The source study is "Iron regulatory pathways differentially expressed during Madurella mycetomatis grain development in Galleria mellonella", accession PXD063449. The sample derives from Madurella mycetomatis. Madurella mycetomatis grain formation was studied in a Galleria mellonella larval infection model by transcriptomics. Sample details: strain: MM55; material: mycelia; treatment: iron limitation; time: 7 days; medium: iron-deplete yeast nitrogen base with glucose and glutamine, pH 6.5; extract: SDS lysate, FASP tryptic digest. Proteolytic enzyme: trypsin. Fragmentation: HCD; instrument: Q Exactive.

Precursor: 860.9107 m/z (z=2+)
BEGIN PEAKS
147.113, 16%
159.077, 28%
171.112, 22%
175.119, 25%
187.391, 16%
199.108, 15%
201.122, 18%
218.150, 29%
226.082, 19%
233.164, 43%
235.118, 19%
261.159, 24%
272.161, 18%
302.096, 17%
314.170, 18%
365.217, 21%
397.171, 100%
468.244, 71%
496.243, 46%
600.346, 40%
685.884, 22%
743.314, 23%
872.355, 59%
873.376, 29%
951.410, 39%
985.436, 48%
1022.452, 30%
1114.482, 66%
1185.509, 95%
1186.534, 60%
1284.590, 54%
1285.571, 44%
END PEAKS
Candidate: YAQNEHELEAVFIGT - probable
Modified residues: none
Precursor error: -2.1 ppm
Cleavages seen: 6 of 14
Organism: Madurella mycetomatis
Termini: one end was not made by the enzyme
Ion assignments:
| m/z | ion |
|---|---|
| 743.314 | b6 |
| 872.355 | b7 +E |
| 985.436 | b8 +L |
| 1114.482 | b9 +E |
| 1185.509 | b10 +A |
| 1284.590 | b11 +V |
| 159.077 | y2-H2O |
| 272.161 | y3-H2O |
| 314.170 | internal-LEA |